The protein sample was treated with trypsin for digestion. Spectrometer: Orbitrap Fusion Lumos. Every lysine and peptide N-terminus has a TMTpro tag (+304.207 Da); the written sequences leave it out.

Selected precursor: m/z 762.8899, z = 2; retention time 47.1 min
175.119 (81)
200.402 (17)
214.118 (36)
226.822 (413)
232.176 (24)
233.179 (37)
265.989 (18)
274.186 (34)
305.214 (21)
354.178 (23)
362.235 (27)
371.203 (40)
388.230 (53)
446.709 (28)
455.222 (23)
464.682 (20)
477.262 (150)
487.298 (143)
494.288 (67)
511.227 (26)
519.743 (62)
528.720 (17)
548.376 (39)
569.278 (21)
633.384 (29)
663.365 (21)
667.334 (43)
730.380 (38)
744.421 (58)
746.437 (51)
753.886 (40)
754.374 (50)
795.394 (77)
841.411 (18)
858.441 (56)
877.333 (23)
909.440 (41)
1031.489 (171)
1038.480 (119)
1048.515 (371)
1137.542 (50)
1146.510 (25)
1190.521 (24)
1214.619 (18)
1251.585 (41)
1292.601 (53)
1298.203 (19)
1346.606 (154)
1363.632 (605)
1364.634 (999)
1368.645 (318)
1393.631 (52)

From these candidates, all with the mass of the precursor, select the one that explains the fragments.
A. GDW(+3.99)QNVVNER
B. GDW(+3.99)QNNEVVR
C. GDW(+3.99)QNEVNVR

Choice C, GDW(+3.99)QNEVNVR. In terms of matched b and y ions, the counts are 9 for A, 11 for B and 15 for C.

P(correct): 90%
Ions assigned: y_8 (1048.52); y_8-NH3 (1031.49); b_2 (477.26); y_4 (487.30); b_6 (1038.48); y_1 (175.12); b_4 (795.39); y_7 (858.44); y_3 (388.23); p-NH3++ (754.37); b_7 (1137.54); b_3 (667.33); b_5 (909.44); b_8 (1251.59); p-H2O++ (753.89); y_3-NH3 (371.20); y_6 (730.38); y_2 (274.19); b_1 (362.24); y_9-NH3 (1146.51); whole tag (305.21); y_7-NH3 (841.41)